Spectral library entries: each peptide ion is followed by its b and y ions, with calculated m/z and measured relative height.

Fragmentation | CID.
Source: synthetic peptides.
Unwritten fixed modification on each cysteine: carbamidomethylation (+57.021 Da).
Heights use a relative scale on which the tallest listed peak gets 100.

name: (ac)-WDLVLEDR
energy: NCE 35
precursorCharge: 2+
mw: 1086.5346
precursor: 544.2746
Mz: [175.119, 290.146, 344.124, 419.188, 430.230, 457.208, 532.273, 556.277, 631.341, 669.361, 744.425, 798.403, 859.452, 913.430]
rel: [4, 16, 11, 51, 8, 58, 100, 68, 41, 44, 14, 15, 19, 2]
annotation: ["y_1", "y_2", "b_2", "y_3", "y_7(2+)", "b_3", "y_4", "b_4", "y_5", "b_5", "y_6", "b_6", "y_7", "b_7"]

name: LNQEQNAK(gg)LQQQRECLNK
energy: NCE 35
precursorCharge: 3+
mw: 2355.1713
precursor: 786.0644
Mz: [228.134, 261.156, 356.193, 374.240, 410.211, 474.240, 485.235, 534.270, 538.269, 602.299, 613.294, 641.331, 658.841, 663.313, 705.360, 727.337, 769.390, 779.910, 798.374, 815.428, 819.414, 847.440, 872.450, 911.961, 936.479, 947.473, 991.977, 1001.000, 1040.512, 1048.519, 1065.029, 1075.531, 1105.540, 1122.051, 1153.596, 1281.655]
rel: [1, 2, 5, 2, 1, 4, 18, 6, 9, 15, 5, 2, 20, 3, 100, 5, 8, 4, 2, 24, 2, 2, 25, 5, 57, 1, 19, 33, 5, 10, 22, 1, 9, 5, 3, 2]
annotation: ["b_2", "y_2", "b_3", "y_3", "y_6(2+)", "y_7(2+)", "b_4", "y_4", "y_8(2+)", "y_9(2+)", "b_5", "b_10(2+)", "y_10(2+)", "y_5", "b_11(2+)", "b_6", "b_12(2+)", "y_11(2+)", "b_7", "y_12(2+)", "y_6", "b_13(2+)", "y_13(2+)", "b_14(2+)", "y_14(2+)", "y_7", "b_15(2+)", "y_15(2+)", "b_8", "b_16(2+)", "y_16(2+)", "y_8", "b_17(2+)", "y_17(2+)", "b_9", "b_10"]

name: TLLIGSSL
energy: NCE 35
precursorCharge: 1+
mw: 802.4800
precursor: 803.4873
Mz: [306.166, 328.223, 363.187, 441.307, 476.271, 498.329, 585.361, 589.356, 672.393]
rel: [3, 51, 4, 59, 100, 32, 63, 90, 87]
annotation: ["y_3", "b_3", "y_4", "b_4", "y_5", "b_5", "b_6", "y_6", "b_7"]

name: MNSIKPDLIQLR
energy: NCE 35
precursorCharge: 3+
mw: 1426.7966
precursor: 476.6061
Mz: [175.119, 208.634, 246.091, 265.176, 288.203, 321.719, 333.123, 336.181, 379.232, 393.694, 416.262, 427.758, 446.207, 450.236, 491.806, 506.778, 529.346, 548.348, 570.808, 574.302, 591.864, 627.350, 642.430, 648.885, 671.354, 757.457, 786.381, 854.509, 899.466, 1012.550]
rel: [4, 3, 1, 12, 23, 13, 5, 2, 2, 10, 100, 96, 6, 43, 4, 71, 50, 41, 8, 41, 10, 3, 28, 91, 2, 4, 8, 19, 12, 1]
annotation: ["y_1", "y_3(2+)", "b_2", "y_4(2+)", "y_2", "y_5(2+)", "b_3", "b_6(2+)", "y_6(2+)", "b_7(2+)", "y_3", "y_7(2+)", "b_4", "b_8(2+)", "y_8(2+)", "b_9(2+)", "y_4", "y_9(2+)", "b_10(2+)", "b_5", "y_10(2+)", "b_11(2+)", "y_5", "y_11(2+)", "b_6", "y_6", "b_7", "y_7", "b_8", "b_9"]

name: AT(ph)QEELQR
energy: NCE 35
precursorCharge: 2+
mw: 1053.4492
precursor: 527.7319
Mz: [175.119, 253.058, 303.178, 381.117, 401.706, 416.262, 492.213, 510.160, 545.304, 639.202, 674.347, 752.286, 802.405, 880.345]
rel: [20, 7, 26, 8, 24, 30, 14, 100, 30, 11, 41, 11, 15, 18]
annotation: ["y_1", "b_2", "y_2", "b_3", "y_6(2+)", "y_3", "y_7(2+)", "b_4", "y_4", "b_5", "y_5", "b_6", "y_6", "b_7"]

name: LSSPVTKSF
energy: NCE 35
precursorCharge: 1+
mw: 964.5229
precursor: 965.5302
Mz: [381.213, 385.208, 482.261, 484.277, 585.324, 678.382, 713.419, 765.414, 800.451, 852.446]
rel: [14, 7, 28, 13, 19, 82, 58, 33, 100, 4]
annotation: ["y_3", "b_4", "y_4", "b_5", "b_6", "y_6", "b_7", "y_7", "b_8", "y_8"]

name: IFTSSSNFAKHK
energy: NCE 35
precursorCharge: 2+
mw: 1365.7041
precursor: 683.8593
Mz: [261.160, 284.172, 362.207, 412.267, 459.743, 483.304, 503.259, 536.271, 542.277, 553.783, 610.807, 623.304, 627.317, 630.372, 737.346, 744.415, 831.447, 884.415, 918.479, 955.452, 1005.511, 1083.547, 1106.559, 1220.606, 1253.627]
rel: [19, 21, 12, 9, 2, 14, 9, 12, 2, 100, 14, 2, 60, 19, 5, 14, 28, 9, 33, 9, 40, 23, 67, 7, 2]
annotation: ["b_2", "y_2", "b_3", "y_3", "y_8(2+)", "y_4", "y_9(2+)", "b_5", "b_10(2+)", "y_10(2+)", "b_11(2+)", "b_6", "y_11(2+)", "y_5", "b_7", "y_6", "y_7", "b_8", "y_8", "b_9", "y_9", "b_10", "y_10", "b_11", "y_11"]

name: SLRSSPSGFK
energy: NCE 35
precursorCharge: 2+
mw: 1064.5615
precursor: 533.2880
Mz: [201.123, 294.181, 314.674, 351.203, 355.179, 357.224, 358.190, 386.701, 433.230, 438.235, 444.257, 460.235, 489.772, 622.320, 628.341, 709.352, 715.373, 772.395, 865.453, 919.463]
rel: [5, 16, 2, 19, 1, 13, 2, 8, 9, 9, 5, 6, 6, 9, 2, 26, 23, 86, 5, 100]
annotation: ["b_2", "y_2", "b_6(2+)", "y_3", "y_7(2+)", "b_3", "b_7(2+)", "b_8(2+)", "y_8(2+)", "y_4", "b_4", "b_9(2+)", "y_9(2+)", "y_6", "b_6", "y_7", "b_7", "b_8", "y_8", "b_9"]

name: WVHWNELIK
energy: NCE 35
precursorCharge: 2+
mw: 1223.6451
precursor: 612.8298
Mz: [260.197, 286.155, 373.281, 423.214, 470.256, 519.790, 616.366, 802.446, 852.379, 939.505, 965.463, 1078.547]
rel: [1, 2, 2, 12, 100, 7, 1, 22, 2, 25, 4, 6]
annotation: ["y_2", "b_2", "y_3", "b_3", "y_7(2+)", "y_8(2+)", "y_5", "y_6", "b_6", "y_7", "b_7", "b_8"]

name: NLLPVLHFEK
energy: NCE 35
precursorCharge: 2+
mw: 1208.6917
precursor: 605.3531
Mz: [228.134, 341.218, 423.224, 435.248, 491.790, 548.332, 560.283, 673.367, 772.435, 787.482, 869.488, 982.572, 1063.594]
rel: [7, 26, 2, 4, 19, 1, 3, 2, 1, 2, 100, 15, 1]
annotation: ["b_2", "b_3", "y_3", "y_7(2+)", "y_8(2+)", "y_9(2+)", "y_4", "y_5", "y_6", "b_7", "y_7", "y_8", "b_9"]

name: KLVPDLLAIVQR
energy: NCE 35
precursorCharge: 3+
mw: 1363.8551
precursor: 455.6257
Mz: [175.119, 201.627, 258.169, 293.687, 303.178, 333.713, 341.255, 350.229, 402.246, 425.773, 438.307, 482.315, 512.811, 515.330, 531.850, 553.334, 586.367, 595.879, 618.887, 666.419, 699.451, 779.503, 850.540, 963.624]
rel: [5, 4, 19, 23, 32, 5, 22, 14, 100, 82, 1, 82, 9, 81, 23, 7, 80, 9, 1, 69, 4, 36, 42, 7]
annotation: ["y_1", "y_3(2+)", "y_4(2+)", "y_5(2+)", "y_2", "b_6(2+)", "b_3", "y_6(2+)", "y_3", "b_8(2+)", "b_4", "b_9(2+)", "y_9(2+)", "y_4", "b_10(2+)", "b_5", "y_5", "b_11(2+)", "y_11(2+)", "b_6", "y_6", "b_7", "b_8", "b_9"]

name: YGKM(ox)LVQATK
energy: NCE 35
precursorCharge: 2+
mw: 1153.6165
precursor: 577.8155
Mz: [248.160, 319.198, 349.187, 447.256, 467.773, 496.222, 504.763, 546.325, 609.307, 659.409, 708.375, 806.444, 836.433, 907.471, 991.560, 1008.518]
rel: [3, 5, 4, 8, 17, 13, 2, 100, 3, 9, 7, 16, 3, 3, 2, 4]
annotation: ["y_2", "y_3", "b_3", "y_4", "y_8(2+)", "b_4", "b_9(2+)", "y_5", "b_5", "y_6", "b_6", "y_7", "b_7", "b_8", "y_9", "b_9"]

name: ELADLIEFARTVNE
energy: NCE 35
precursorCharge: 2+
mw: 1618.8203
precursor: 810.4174
Mz: [243.134, 262.103, 361.172, 418.717, 429.198, 462.219, 483.238, 539.780, 542.282, 579.811, 596.322, 618.321, 630.335, 655.366, 679.869, 689.358, 736.891, 745.896, 784.409, 836.426, 931.477, 965.469, 1002.514, 1078.553, 1158.615, 1191.637, 1259.663, 1358.731, 1377.701]
rel: [5, 25, 2, 2, 8, 12, 5, 2, 15, 10, 5, 50, 18, 30, 52, 65, 100, 32, 35, 22, 22, 40, 30, 30, 32, 5, 12, 62, 32]
annotation: ["b_2", "y_2", "y_3", "y_7(2+)", "b_4", "y_4", "y_8(2+)", "y_9(2+)", "b_5", "b_10(2+)", "y_10(2+)", "y_5", "b_11(2+)", "b_6", "b_12(2+)", "y_6", "b_13(2+)", "y_13(2+)", "b_7", "y_7", "b_8", "y_8", "b_9", "y_9", "b_10", "y_10", "b_11", "b_12", "y_12"]

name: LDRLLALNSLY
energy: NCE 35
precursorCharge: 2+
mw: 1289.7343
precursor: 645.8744
Mz: [182.081, 295.165, 341.716, 382.197, 385.219, 398.258, 455.279, 496.240, 498.303, 498.795, 531.819, 555.338, 589.332, 609.324, 611.388, 680.361, 682.425, 793.445, 795.509, 906.529, 909.552, 996.584, 1109.668]
rel: [2, 13, 1, 9, 4, 3, 3, 20, 5, 78, 1, 100, 2, 17, 35, 16, 27, 10, 61, 1, 27, 42, 21]
annotation: ["y_1", "y_2", "b_6(2+)", "y_3", "b_3", "b_7(2+)", "b_8(2+)", "y_4", "b_4", "b_9(2+)", "y_9(2+)", "b_10(2+)", "y_10(2+)", "y_5", "b_5", "y_6", "b_6", "y_7", "b_7", "y_8", "b_8", "b_9", "b_10"]